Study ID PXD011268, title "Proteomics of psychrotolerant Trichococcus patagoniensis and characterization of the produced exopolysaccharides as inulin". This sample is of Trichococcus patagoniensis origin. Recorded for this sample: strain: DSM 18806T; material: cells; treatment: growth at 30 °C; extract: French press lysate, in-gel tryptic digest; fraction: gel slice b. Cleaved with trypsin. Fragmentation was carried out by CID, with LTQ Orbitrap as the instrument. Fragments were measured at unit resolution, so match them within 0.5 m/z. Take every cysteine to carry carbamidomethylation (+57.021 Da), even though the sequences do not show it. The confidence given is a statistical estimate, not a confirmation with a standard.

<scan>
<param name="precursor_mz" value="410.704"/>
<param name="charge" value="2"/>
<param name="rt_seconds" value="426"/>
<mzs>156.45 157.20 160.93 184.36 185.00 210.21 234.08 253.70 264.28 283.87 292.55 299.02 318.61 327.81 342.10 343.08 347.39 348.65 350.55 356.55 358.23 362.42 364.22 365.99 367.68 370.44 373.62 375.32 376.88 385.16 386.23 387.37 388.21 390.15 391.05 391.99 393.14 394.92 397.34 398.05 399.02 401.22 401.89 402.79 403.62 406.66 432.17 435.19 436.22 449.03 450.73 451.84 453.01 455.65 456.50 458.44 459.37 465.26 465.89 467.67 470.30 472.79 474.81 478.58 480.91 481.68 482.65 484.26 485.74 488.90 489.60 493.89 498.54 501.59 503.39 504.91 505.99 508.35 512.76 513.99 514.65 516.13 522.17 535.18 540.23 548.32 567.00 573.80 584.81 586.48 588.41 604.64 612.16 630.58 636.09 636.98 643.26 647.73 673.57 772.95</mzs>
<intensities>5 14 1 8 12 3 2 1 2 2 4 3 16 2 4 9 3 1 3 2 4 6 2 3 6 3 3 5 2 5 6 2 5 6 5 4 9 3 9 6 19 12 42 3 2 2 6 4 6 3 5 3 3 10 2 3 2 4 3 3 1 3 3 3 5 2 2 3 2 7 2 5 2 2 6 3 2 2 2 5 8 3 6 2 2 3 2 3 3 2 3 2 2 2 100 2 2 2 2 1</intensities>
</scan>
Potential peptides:
1. AINCGASK, 0.98
Modified residues: only the fixed ones | Elemental formula: C32H57N11O12S | Calculated monoisotopic mass: 819.3909 Da | Share of listed intensity explained: 37% | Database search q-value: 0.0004 | Protein: Argininosuccinate synthase (argG, A0A2T5IMJ8) | Location: 56-63 | Stretches of unproven order: A1-I2, C4-G5, S7-K8
Matched peaks:
- a_2, 157.20
- b_2, 185.00
- y_2, 234.08
- b_3, 299.02
- y_6++, 318.61
- p-H2O++, 401.89
- b_5, 516.13
- y_5, 522.17
- y_6, 636.09
- y_6 isotope, 636.98